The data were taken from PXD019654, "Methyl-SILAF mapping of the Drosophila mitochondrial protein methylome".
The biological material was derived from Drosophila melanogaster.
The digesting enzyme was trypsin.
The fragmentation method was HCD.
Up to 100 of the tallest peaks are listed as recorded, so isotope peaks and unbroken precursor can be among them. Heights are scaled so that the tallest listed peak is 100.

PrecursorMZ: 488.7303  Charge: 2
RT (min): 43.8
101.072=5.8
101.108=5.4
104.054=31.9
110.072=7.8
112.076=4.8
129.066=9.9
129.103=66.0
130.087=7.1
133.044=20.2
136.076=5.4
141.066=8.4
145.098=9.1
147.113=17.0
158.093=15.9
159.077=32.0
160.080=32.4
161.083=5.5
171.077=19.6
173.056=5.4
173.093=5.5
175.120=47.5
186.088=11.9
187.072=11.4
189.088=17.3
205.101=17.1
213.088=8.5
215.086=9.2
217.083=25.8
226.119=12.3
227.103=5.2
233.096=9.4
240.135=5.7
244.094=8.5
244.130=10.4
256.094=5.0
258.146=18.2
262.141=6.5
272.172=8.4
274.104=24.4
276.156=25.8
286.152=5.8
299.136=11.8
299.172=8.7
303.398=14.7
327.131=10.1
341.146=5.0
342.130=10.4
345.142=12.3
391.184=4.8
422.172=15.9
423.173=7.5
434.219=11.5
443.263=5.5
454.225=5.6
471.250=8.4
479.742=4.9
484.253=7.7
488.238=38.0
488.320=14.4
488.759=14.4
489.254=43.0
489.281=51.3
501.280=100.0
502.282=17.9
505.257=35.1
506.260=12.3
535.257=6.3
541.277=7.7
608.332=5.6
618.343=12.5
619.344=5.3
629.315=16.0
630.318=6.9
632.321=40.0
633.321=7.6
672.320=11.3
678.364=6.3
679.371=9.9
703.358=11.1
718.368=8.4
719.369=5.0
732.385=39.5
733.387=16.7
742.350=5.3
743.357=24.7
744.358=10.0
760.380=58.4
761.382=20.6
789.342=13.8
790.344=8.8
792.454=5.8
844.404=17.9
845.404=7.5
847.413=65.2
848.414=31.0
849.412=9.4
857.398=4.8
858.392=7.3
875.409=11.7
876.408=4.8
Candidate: TDGAMPQTR
ID confidence: 0.95
Other candidates: -
Mods: none
Elemental formula: C38H65N13O15S
Monoisotopic mass: 975.4444 Da
Error: +1.7 ppm
Intensity explained: 33%
Bonds covered: 6 of 8
Residues the ladder does not order: P6-T8
Annotated peaks: 175.120 y1 | 501.280 y4 | 632.321 y5 | 703.358 y6 | 760.380 y7 | 875.409 y8 | 217.083 b2 | 274.104 b3 | 345.142 b4 | 158.093 y1-17 | 484.253 y4-17 | 743.357 y7-17 | 857.398 y8-18 | 256.094 b3-18 | 327.131 b4-18 | 189.088 a2 | 244.094 int. DGA | 101.072 imm(Q) | 104.054 imm(M) | 502.282 y4 13C | 633.321 y5 13C | 744.358 y7-17 13C | 761.382 y7 13C | 876.408 y8 13C